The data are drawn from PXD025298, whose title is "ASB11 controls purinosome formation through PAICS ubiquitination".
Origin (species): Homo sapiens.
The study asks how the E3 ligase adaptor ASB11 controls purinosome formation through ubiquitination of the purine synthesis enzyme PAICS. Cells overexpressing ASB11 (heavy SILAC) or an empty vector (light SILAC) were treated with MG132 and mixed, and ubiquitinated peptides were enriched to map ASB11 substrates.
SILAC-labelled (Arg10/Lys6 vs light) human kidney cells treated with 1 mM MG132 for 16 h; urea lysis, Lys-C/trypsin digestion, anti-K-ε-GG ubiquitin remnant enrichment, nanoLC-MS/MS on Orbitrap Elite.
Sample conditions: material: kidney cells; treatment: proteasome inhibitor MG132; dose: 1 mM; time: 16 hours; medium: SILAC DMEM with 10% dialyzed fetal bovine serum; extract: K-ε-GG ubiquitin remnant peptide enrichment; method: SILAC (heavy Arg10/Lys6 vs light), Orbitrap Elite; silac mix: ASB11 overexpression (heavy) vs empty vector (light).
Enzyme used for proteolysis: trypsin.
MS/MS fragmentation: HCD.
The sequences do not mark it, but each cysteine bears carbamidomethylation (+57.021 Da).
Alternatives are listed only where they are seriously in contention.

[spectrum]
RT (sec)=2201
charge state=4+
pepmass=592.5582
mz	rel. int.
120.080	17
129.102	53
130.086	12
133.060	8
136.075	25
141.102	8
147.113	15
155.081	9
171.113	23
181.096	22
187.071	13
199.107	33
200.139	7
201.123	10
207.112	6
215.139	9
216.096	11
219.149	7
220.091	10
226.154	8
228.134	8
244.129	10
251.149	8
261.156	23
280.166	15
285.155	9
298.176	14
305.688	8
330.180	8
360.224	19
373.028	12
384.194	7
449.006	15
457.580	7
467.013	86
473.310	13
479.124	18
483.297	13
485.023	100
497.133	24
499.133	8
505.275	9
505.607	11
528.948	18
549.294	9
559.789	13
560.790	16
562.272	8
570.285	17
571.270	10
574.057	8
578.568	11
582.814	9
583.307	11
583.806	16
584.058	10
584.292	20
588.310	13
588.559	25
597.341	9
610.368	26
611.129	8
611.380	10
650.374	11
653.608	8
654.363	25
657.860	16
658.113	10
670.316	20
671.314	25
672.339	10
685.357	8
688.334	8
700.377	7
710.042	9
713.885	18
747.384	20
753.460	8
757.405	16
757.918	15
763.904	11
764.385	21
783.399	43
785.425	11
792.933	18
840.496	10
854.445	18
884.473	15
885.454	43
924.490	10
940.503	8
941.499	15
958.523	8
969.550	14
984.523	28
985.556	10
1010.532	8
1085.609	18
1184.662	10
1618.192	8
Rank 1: KPSGLNGEASK[+114.0429]SQEMVHLVNK (confidence 99%)
Modifications: a diglycine remnant of ubiquitin on K11 | Theoretical neutral mass: 2366.2012 Da | Error: +1.0 ppm | Backbone bonds with an ion: 16 of 20 | From protein: CD44 antigen (CD44, P16070) | Residues: 695-715 | Species: Homo sapiens | Precursor neutral mass: 2366.204 Da
Identified fragments: 147.113 is y1, 261.156 is y2, 360.224 is y3, 473.310 is y4, 610.368 is y5, 305.688 is y5^2+, 840.496 is y7, 969.550 is y8, 549.294 is y9^2+, 1184.662 is y10, 713.885 is y11^2+, 757.405 is y12^2+, 505.275 is y12^3+, 792.933 is y13^2+, 528.948 is y13^3+, 226.154 is b2, 483.297 is b5, 597.341 is b6, 654.363 is b7, 783.399 is b8, 854.445 is b9, 941.499 is b10, 764.385 is b14^2+, 129.102 is y1-H2O, 130.086 is y1-NH3, 244.129 is y2-NH3, 584.292 is y10-NH3^2+, 583.307 is b11-H2O^2+, 583.806 is b11-NH3^2+, 588.310 is prec-NH3^4+, 285.155 is internal GLN, 505.607 is y12^3+ isotope, 588.559 is prec-NH3^4+ isotope, 611.380 is y5 isotope, 757.918 is y12^2+ isotope